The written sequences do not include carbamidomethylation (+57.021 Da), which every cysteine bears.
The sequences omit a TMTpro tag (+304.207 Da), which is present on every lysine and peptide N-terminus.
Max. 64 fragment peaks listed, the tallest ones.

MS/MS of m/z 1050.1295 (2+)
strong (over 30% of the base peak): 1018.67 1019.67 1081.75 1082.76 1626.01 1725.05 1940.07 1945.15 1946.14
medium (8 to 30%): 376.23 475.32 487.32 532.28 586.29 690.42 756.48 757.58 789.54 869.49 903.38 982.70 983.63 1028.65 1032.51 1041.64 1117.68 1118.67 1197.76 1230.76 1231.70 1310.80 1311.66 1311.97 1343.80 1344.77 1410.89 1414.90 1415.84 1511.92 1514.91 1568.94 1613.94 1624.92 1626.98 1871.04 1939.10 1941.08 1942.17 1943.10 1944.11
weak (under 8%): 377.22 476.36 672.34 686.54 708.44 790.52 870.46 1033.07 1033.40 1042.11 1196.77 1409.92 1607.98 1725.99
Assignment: AVGGTVNDVLIAVVAGALR
Chance of being right: 99%
Close rivals: nothing close
Elemental formula: C87[13C]7H164N24[15N]2O27
Monoisotopic mass: 2098.2435 Da
Precursor mass error: +0.5 ppm
Share of listed intensity explained: 31%
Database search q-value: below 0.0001
Protein match: Diacylglycerol O-acyltransferase (KY5_7376, A0A291QLP0)
Location: 215-233
Observed mass: 2098.244 Da
Annotation: 487.32 [y5], 586.29 [y6 +V], 756.48 [y8 +AV], 869.49 [y9 +I], 982.70 [y10 +L], 1081.75 [y11 +V], 1196.77 [y12 +D], 1310.80 [y13 +N], 1409.92 [y14 +V], 1624.92 [y17 +GGT], 376.23 [b1 +A], 475.32 [b2 +V], 532.28 [b3 +G], 690.42 [b5 +GT], 789.54 [b6 +V], 1018.67 [b8 +ND], 1117.68 [b9 +V], 1230.76 [b10 +L], 1343.80 [b11 +I], 1414.90 [b12 +A], 1607.98 [y17-NH3], 672.34 [b5-H2O], 1042.11 [precursor-NH3²⁺], 377.22 [b1 isotope], 476.36 [b2 isotope], 870.46 [y9 isotope], 983.63 [y10 isotope]

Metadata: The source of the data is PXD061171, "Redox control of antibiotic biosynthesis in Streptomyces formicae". organism=Streptomyces formicae. Cleavage enzyme: trypsin. Run on Orbitrap Eclipse, fragmented with CID. Fragment tolerance: 0.5 m/z.